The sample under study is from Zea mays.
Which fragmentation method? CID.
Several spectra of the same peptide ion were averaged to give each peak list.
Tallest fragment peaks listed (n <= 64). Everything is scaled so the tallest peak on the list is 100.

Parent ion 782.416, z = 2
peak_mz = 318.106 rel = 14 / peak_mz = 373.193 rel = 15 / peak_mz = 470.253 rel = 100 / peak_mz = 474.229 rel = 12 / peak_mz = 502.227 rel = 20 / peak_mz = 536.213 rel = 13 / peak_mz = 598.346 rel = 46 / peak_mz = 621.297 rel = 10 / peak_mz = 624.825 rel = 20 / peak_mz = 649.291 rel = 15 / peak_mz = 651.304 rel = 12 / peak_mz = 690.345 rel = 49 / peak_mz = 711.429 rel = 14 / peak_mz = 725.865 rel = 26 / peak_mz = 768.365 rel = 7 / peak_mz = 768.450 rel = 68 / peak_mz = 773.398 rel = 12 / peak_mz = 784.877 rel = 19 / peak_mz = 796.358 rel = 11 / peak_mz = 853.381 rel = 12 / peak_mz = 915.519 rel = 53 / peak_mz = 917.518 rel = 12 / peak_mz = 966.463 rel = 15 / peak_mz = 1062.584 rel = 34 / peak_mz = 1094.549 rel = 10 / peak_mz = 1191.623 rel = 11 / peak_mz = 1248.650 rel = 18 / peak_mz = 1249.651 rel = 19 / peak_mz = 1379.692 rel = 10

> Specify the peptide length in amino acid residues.
Its length is 14 residues.

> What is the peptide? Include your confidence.
LAMGEFFGIKPPEK
Conf.: 99%
Could also be: none

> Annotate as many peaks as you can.
y4+ 470.25, y7+ 768.45, y8+ 915.52, y12++ 690.35, y5+ 598.35, y9+ 1062.58, y13++ 725.87, b5+ 502.23, y11++ 624.83, y11+ M+1 1249.65, y11+ 1248.65, b6+ 649.29, b9+ 966.46, internal MGE 318.11, y6+ 711.43, b8+ 853.38, a5+ 474.23, parent-H2O++ 773.40, b7+ 796.36, b11+ 1191.62, a6+ 621.30, y12+ 1379.69, b10+ 1094.55, a7+ 768.37

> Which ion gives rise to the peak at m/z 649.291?
The peak at m/z 649.291 is b6+: the first 6 residues (LAMGEF), charge 1+.